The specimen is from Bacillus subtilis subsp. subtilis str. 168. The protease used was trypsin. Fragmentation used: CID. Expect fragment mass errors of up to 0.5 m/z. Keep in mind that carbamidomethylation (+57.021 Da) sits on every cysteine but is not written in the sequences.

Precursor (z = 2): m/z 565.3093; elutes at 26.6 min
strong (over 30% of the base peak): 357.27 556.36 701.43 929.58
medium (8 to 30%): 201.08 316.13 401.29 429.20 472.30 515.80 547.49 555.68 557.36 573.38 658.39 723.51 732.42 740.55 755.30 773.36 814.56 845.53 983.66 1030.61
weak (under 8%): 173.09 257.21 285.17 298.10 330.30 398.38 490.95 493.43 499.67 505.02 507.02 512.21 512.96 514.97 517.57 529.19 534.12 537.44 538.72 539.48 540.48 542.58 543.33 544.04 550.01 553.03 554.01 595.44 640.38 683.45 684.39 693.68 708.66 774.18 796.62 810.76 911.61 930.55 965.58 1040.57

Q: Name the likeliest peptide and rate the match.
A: VTDLQTDPLK
Certainty: 99%

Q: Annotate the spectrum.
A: {"929.58": "y8", "556.36": "prec-H2O 2+", "701.43": "y6", "357.27": "y3", "573.38": "y5", "773.36": "b7", "472.30": "y4", "429.20": "b4", "814.56": "y7", "316.13": "b3", "515.80": "y9 2+", "1030.61": "y9", "401.29": "a4", "201.08": "b2", "658.39": "b6", "983.66": "b9", "755.30": "b7-H2O", "684.39": "y6-NH3", "640.38": "b6-H2O", "298.10": "b3-H2O", "683.45": "y6-H2O", "173.09": "a2", "930.55": "y8 M+1", "774.18": "b7 M+1", "965.58": "b9-H2O", "911.61": "y8-H2O"}